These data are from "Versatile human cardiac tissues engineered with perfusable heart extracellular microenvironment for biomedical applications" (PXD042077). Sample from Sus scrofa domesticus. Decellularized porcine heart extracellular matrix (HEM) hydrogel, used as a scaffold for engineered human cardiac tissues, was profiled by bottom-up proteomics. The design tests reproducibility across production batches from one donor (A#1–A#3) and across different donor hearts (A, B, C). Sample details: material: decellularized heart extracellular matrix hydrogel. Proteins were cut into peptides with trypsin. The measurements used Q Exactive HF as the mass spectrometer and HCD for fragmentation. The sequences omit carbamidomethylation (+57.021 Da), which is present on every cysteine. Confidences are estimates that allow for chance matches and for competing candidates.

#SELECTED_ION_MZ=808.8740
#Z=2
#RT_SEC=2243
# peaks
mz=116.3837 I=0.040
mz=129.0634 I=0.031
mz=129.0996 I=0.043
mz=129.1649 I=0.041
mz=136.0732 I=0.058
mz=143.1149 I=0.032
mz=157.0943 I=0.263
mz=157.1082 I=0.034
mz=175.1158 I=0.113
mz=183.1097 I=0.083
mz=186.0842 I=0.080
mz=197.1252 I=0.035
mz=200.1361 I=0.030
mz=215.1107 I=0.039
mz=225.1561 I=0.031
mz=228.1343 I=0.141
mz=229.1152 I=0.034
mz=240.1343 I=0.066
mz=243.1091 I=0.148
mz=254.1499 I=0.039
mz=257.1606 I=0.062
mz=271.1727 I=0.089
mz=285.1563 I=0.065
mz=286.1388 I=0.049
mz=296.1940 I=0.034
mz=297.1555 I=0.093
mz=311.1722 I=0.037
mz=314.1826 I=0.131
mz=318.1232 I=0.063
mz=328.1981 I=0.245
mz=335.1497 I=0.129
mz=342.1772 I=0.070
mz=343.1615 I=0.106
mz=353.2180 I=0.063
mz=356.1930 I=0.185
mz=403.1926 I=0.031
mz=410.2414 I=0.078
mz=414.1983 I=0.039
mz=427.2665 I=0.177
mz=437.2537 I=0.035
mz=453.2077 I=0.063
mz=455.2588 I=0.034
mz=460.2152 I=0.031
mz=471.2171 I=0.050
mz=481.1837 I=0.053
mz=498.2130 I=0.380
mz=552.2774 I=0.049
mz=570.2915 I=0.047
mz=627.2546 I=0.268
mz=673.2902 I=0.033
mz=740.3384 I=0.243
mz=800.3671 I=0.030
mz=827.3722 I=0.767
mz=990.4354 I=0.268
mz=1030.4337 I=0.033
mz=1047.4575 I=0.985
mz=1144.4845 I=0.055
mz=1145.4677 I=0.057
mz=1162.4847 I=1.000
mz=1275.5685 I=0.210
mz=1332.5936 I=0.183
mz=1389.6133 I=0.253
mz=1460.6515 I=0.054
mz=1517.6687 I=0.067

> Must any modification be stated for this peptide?
Negative.

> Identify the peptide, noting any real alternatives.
{"VGAGGLDGYSLEYCR": "confident, 99%"}

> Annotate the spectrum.
335.1497 = y2 | 498.2130 = y3 | 627.2546 = y4 | 740.3384 = y5 | 827.3722 = y6 | 990.4354 = y7 | 1047.4575 = y8 | 1162.4847 = y9 | 1275.5685 = y10 | 1332.5936 = y11 | 1389.6133 = y12 | 1460.6515 = y13 | 1517.6687 = y14 | 228.1343 = b3 | 285.1563 = b4 | 342.1772 = b5 | 455.2588 = b6 | 570.2915 = b7 | 157.1082 = y1-H2O | 318.1232 = y2-NH3 | 481.1837 = y3-NH3 | 1030.4337 = y8-NH3 | 1145.4677 = y9-NH3 | 437.2537 = b6-H2O | 552.2774 = b7-H2O | 257.1606 = a4 | 314.1826 = a5 | 427.2665 = a6 | 800.3671 = precursor-NH3++ | 243.1091 = internal-GAGG | 286.1388 = internal-GLD | 343.1615 = internal-GGLD | 136.0732 = immonium Y

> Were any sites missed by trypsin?
The peptide contains none.

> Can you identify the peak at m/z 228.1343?
The signal at m/z 228.1343 is annotated b3: the first 3 residues (VGA), charge 1+.